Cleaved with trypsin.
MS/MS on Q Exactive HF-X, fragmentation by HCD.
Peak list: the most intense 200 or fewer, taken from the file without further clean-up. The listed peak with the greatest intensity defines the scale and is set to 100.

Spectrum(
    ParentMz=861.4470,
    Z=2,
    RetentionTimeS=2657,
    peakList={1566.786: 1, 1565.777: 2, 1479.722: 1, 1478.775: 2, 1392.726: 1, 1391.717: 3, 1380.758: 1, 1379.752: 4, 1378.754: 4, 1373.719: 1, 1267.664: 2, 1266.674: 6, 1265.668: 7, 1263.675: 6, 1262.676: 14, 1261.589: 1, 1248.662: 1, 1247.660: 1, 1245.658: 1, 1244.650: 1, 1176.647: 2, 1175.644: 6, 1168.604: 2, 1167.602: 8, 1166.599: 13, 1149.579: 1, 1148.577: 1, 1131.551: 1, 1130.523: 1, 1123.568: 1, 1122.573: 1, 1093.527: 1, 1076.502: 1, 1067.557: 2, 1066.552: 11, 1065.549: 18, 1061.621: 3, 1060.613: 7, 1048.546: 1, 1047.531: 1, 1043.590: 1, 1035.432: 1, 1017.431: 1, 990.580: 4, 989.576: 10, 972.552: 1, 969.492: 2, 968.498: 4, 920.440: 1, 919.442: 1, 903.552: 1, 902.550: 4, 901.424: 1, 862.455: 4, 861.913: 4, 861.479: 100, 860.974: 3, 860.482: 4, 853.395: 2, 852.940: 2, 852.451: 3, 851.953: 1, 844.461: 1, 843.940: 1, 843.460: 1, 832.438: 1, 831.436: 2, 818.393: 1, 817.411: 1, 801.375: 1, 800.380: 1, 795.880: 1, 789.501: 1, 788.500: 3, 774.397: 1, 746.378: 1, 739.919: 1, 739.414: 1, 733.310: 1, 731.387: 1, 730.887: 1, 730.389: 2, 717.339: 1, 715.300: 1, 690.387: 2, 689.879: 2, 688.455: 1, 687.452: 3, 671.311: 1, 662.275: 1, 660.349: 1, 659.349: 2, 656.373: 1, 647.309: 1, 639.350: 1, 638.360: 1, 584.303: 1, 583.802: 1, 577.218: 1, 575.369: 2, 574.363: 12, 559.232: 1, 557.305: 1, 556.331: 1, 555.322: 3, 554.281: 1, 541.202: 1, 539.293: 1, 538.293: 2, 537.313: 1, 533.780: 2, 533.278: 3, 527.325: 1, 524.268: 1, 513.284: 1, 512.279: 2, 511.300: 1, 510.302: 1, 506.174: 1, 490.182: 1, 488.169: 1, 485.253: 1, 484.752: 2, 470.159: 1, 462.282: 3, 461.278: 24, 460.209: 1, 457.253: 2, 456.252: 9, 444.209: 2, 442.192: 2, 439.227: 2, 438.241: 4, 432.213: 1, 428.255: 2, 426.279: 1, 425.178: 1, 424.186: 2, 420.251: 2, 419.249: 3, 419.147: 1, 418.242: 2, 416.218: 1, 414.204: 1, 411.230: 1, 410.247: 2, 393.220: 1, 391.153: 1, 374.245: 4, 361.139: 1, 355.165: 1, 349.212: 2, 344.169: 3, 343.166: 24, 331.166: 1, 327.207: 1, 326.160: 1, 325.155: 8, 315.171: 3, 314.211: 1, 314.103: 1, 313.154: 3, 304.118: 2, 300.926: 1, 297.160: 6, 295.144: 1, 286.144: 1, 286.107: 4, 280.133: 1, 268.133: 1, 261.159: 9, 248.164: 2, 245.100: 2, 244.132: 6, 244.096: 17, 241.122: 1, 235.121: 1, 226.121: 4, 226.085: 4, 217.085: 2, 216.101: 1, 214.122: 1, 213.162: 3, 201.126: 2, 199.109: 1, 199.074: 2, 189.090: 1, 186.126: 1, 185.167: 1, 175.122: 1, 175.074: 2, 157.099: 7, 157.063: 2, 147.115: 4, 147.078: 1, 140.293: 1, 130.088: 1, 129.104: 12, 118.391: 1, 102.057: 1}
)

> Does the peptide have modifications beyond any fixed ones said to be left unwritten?
No reportable modification.

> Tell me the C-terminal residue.
It is lysine (K).

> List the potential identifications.
GVSSESDASNTIISLNK [very high]

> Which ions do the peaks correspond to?
147.115 is y1; 261.159 is y2; 374.245 is y3; 461.278 is y4; 574.363 is y5; 687.452 is y6; 788.500 is y7; 902.550 is y8; 989.576 is y9; 1060.613 is y10; 1175.644 is y11; 1262.676 is y12; 1391.717 is y13; 1565.777 is y15; 157.099 is b2; 244.132 is b3; 331.166 is b4; 460.209 is b5; 662.275 is b7; 733.310 is b8; 1035.432 is b11; 130.088 is y1-NH3; 972.552 is y9-NH3; 1043.590 is y10-NH3; 1245.658 is y12-NH3; 1373.719 is y13-H2O; 774.397 is y15-H2O^2; 226.121 is b3-H2O; 313.154 is b4-H2O; 715.300 is b8-H2O; 1017.431 is b11-H2O; 129.104 is a2; 432.213 is a5; 286.107 is int. SSE-H2O; 297.160 is int. SLN-H2O; 304.118 is int. SSE; 314.211 is int. IIS; 315.171 is int. SLN; 361.139 is int. SDAS; 391.153 is int. SSES; 416.218 is int. SNTI; 419.147 is int. SESD; 428.255 is int. ISLN; 102.057 is imm. E; 462.282 is y4 isotope; 575.369 is y5 isotope; 688.455 is y6 isotope; 789.501 is y7 isotope; 903.552 is y8 isotope; 990.580 is y9 isotope; 1061.621 is y10 isotope; 1176.647 is y11 isotope; 1263.675 is y12 isotope; 1392.726 is y13 isotope; 1566.786 is y15 isotope
Likely also present: ENVLVTPHTAFYTTK (2+), giving 244.096 is b2; 248.164 is y2; 343.166 is b3; 349.212 is y3; 456.252 is b4; 512.279 is y4; 555.322 is b5; 656.373 is b6; 659.349 is y5; 730.389 is y6; 831.436 is y7; 968.498 is y8; 1065.549 is y9; 1166.599 is y10; 1265.668 is y11; 1378.754 is y12